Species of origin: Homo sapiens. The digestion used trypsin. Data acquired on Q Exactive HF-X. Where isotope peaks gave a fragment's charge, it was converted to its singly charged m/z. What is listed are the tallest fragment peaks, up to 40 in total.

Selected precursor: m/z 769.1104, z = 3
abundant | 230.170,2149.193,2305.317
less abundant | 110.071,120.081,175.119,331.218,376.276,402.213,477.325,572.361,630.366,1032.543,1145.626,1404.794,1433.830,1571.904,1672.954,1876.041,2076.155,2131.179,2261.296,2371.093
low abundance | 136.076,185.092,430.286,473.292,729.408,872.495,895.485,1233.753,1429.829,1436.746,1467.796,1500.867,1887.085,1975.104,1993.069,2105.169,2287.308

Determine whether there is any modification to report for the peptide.
The answer is yes: a TMT 6/10/11-plex tag on the N-terminus and a TMT 6/10/11-plex tag on K9.

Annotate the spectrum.
imm. F (120.081), y1 (175.119), cleaved tag (230.170), b1 (331.218), y3-NH3 (402.213), b2 (430.286), b4 (630.366), b6 (872.495), y9 (1233.753), b9 (1429.829), y11 (1433.830), b10 (1500.867), b11 (1571.904), b12 (1672.954), y15 (1876.041), b14 (1887.085), y16 (1975.104), precursor (2305.317)

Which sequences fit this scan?
- (tmt)-TVAELEAEK(tmt)AATITPFR	0.99

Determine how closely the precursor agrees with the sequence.
Against the calculated m/z of 769.1104, the error is -0.1 ppm.

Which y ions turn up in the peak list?
y1, y9, y11, y15 and y16.

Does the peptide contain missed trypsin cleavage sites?
1: after K9.

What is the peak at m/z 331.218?
That peak, m/z 331.218, is b1: the first residue (T), charge 1+.